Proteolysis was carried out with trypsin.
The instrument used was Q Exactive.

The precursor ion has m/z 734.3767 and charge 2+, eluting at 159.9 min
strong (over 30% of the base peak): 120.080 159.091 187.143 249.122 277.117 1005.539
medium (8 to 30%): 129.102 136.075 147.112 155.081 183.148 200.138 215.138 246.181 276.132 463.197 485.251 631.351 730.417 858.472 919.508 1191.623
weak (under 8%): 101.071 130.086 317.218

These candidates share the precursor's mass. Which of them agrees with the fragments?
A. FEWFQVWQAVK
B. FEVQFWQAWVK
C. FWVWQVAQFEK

A.

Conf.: 99%
Ion assignments: 147.112 -> y1 +K, 246.181 -> y2 +V, 317.218 -> y3 +A, 631.351 -> y5 +WQ, 730.417 -> y6 +V, 858.472 -> y7 +Q, 1005.539 -> y8 +F, 1191.623 -> y9 +W, 277.117 -> b2 +FE, 463.197 -> b3 +W, 129.102 -> y1-H2O, 130.086 -> y1-NH3, 249.122 -> a2, 276.132 -> int. FQ, 485.251 -> int. VWQA, 101.071 -> imm(Q), 120.080 -> imm(F), 159.091 -> imm(W)